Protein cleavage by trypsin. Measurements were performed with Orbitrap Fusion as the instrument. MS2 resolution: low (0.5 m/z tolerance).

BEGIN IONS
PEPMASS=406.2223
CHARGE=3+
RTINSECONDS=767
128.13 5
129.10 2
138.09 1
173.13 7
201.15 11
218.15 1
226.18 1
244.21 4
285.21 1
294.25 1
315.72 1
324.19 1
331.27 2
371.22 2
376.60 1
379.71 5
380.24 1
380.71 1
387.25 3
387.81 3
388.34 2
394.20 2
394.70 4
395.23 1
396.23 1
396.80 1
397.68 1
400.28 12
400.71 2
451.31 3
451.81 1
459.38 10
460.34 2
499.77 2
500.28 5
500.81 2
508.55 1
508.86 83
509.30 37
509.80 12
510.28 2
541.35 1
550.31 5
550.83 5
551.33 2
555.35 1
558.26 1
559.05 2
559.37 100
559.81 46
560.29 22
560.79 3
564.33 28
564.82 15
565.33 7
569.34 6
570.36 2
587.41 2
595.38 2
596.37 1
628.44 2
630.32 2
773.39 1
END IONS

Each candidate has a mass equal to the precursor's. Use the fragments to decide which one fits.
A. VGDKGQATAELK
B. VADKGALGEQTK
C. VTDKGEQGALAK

C, VTDKGEQGALAK. A count of matched b and y ions gives 4 for A, 2 for B and 16 for C.

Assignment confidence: almost certain
Ion assignments:
* 173.13 = a2
* 201.15 = b2
* 331.27 = y3
* 379.71 = b7++
* 387.25 = y8++
* 400.28 = precursor-H2O+++
* 451.31 = y9++
* 459.38 = y5
* 460.34 = y5 isotope
* 508.86 = y10++
* 550.31 = y11-H2O++
* 559.37 = y11++
* 587.41 = y6